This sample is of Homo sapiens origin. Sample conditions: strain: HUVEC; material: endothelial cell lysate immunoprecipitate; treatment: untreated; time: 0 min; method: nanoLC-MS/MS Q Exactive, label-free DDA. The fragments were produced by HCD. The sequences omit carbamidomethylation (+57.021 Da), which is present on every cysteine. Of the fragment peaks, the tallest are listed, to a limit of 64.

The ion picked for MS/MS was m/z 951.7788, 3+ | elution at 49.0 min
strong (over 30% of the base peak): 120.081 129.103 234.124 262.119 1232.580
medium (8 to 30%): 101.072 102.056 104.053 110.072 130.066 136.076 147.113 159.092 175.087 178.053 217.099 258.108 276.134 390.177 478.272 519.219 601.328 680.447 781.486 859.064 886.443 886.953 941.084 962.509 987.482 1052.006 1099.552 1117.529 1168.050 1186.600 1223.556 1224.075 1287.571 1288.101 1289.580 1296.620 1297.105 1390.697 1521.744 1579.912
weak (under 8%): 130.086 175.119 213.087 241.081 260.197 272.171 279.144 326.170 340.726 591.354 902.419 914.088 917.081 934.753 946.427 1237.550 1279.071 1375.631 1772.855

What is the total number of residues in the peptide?
24 residues in total.

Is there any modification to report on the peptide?
No, there is none to report.

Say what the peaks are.
a2 234.124
imm. F 120.081
y21²⁺ 1232.580
b2 262.119
y1-H2O 129.103
imm. Q 101.072
b3 390.177
y20²⁺ 1168.050
y19²⁺ 1117.529
int(QE) 258.108
y13 1521.744
y1 147.113
y21-NH3²⁺ 1224.075
y22-NH3²⁺ 1288.101
y22²⁺ 1296.620
y15²⁺ 886.443
imm. H 110.072
y4 478.272
y12 1390.697
y18²⁺ 1052.006
y17²⁺ 987.482
y10 1186.600
y8 962.509
int(FQ) 276.134
imm. M 104.053
b4 519.219
y21-H2O²⁺ 1223.556
imm. E 102.056
y1-NH3 130.086
y2 260.197
y5 591.354

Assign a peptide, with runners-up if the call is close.
NFQETMEAMHIMGFSHEEILSMLK - 99%

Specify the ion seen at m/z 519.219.
The annotation at m/z 519.219 is b4, which stands for the first 4 residues (NFQE), charge 1+.